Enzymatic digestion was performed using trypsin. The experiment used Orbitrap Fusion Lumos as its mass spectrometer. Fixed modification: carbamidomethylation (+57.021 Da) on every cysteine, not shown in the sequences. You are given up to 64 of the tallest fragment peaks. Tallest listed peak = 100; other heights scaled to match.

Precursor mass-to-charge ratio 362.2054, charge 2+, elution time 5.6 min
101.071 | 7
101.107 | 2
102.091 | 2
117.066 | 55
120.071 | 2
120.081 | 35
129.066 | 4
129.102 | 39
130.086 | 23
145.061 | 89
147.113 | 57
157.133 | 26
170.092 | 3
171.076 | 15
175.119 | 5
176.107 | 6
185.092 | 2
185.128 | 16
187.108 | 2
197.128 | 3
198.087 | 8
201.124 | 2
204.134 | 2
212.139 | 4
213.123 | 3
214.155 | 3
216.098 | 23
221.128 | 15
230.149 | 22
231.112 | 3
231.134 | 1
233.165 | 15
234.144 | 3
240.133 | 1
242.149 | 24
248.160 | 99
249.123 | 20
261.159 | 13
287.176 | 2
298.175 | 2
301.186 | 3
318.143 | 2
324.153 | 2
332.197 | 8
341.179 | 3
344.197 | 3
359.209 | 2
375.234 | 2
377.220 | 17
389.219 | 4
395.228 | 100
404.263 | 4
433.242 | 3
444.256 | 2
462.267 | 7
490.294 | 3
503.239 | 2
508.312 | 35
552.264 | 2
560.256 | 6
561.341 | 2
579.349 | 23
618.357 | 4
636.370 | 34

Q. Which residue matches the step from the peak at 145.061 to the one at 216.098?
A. Gap 71.037: alanine (A), residue mass 71.037.

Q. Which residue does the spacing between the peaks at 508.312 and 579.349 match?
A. The difference is 71.037, which corresponds to alanine (A), residue mass 71.037.

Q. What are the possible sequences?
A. SGAIFTK (prob. 99%)

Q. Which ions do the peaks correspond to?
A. 101.071 (internal GA-CO), 101.107 (K immonium), 117.066 (a2), 120.081 (F immonium), 129.066 (internal GA), 129.102 (y1-H2O), 130.086 (y1-NH3), 145.061 (b2), 147.113 (y1), 157.133 (internal AI-CO), 185.128 (internal AI), 198.087 (b3-H2O), 216.098 (b3), 221.128 (internal FT-CO), 230.149 (y2-H2O), 231.112 (internal FT-H2O), 231.134 (y2-NH3), 233.165 (internal IF-CO), 242.149 (internal GAI), 248.160 (y2), 249.123 (internal FT), 261.159 (internal IF), 332.197 (internal AIF), 377.220 (y3-H2O), 389.219 (internal GAIF), 395.228 (y3), 433.242 (internal AIFT), 508.312 (y4), 561.341 (y5-H2O), 579.349 (y5), 618.357 (y6-H2O), 636.370 (y6)